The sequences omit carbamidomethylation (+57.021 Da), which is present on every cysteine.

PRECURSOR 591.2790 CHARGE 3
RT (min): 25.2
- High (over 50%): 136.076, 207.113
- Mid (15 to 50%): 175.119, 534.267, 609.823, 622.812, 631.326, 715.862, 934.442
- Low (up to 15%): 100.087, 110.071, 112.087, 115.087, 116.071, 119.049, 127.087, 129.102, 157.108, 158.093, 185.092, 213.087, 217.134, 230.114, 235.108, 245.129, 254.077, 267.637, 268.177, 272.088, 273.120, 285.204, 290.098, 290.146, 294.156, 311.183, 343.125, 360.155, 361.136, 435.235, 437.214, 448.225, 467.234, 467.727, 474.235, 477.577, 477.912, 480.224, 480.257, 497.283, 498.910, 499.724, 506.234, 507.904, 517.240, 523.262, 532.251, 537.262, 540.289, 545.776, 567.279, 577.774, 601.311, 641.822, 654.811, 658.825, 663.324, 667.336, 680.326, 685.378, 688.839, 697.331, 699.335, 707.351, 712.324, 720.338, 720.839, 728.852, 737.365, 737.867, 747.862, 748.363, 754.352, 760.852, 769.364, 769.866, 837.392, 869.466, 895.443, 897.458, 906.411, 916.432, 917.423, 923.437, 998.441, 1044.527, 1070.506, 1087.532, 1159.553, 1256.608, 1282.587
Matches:
- AYPDK(+43.01)RPM(+15.99)GYPFDR [0.50]
- (+43.01)-AYPDKRPM(+15.99)GYPFDR [0.25]
- other [0.25]
Labelled peaks, assuming the first: 112.087: imm(R-NH3) | 136.076: imm(Y) | 157.108: y1-H2O | 158.093: y1-NH3 | 175.119: y1 | 185.092: int. PD-CO | 207.113: a2 | 213.087: int. PD | 217.134: int. PF-CO | 235.108: b2 | 245.129: int. PF | 267.637: y4++ | 273.120: y2-NH3 | 290.146: y2 | 360.155: int. PFD | 437.214: y3 | 467.727: y8-CH4SO++ | 499.724: y8++ | 517.240: y4-NH3 | 534.267: y4 | 540.289: int. PDK(+43.01)R | 545.776: y9-CH4SO++ | 577.774: y9++ | 631.326: y10-CH4SO++ | 654.811: y10-NH3++ | 663.324: y10++ | 688.839: y11-CH4SO++ | 697.331: y5 | 712.324: y11-NH3++ | 720.839: y11++ | 737.365: y12-CH4SO++ | 737.867: y12-CH4SO++ isotope | 754.352: y6 | 760.852: y12-NH3++ | 769.364: y12++ | 769.866: y12++ isotope | 837.392: y7-CH4SO | 934.442: y8-CH4SO | 998.441: y8

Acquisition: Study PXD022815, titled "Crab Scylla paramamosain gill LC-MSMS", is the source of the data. Source organism: Scylla paramamosain. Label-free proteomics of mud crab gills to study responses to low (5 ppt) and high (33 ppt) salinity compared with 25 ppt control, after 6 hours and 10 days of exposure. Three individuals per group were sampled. The protease here was trypsin. Instrument: Orbitrap Fusion Lumos (fragmentation by HCD).